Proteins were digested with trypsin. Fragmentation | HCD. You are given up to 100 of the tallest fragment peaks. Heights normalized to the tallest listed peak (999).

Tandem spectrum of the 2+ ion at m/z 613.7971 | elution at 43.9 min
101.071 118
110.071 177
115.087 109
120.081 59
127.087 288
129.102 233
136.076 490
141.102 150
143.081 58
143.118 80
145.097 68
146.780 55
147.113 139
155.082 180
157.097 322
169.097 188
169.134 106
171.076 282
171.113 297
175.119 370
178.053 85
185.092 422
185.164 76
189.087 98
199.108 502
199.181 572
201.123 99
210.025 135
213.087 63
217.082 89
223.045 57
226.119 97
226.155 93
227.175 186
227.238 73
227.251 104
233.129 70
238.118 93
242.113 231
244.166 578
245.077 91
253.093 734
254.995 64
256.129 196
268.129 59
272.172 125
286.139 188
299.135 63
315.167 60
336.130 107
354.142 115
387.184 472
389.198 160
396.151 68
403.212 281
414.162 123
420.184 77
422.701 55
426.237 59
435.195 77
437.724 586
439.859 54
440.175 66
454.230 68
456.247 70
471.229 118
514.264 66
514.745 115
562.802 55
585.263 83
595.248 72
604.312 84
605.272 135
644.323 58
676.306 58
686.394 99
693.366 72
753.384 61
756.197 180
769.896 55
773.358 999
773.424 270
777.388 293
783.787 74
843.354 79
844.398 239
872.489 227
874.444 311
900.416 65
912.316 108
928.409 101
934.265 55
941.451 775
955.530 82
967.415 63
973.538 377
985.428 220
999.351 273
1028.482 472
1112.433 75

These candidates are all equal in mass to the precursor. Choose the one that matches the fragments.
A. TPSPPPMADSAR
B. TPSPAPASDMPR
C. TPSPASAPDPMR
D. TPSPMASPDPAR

(B)
Matched b and y ions stand at 9 for A, 16 for B, 13 for C and 10 for D.

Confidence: near certain
Interpreted peaks: y1 +R at 175.119, y2 +P at 272.172, y3 +M at 403.212, y5 +SD at 605.272, y6 +A at 676.306, y7 +P at 773.358, y7^2 at 387.184, y8 +A at 844.398, y8^2 at 422.701, y9 +P at 941.451, y9^2 at 471.229, y10 +S at 1028.482, y10^2 at 514.745, b2 +TP at 199.108, b3 +S at 286.139, b5 +PA at 454.230, b3-H2O at 268.129, b7-H2O at 604.312, a2 at 171.113, a5 at 426.237, int(SPA-H2O) at 238.118, int(SPA) at 256.129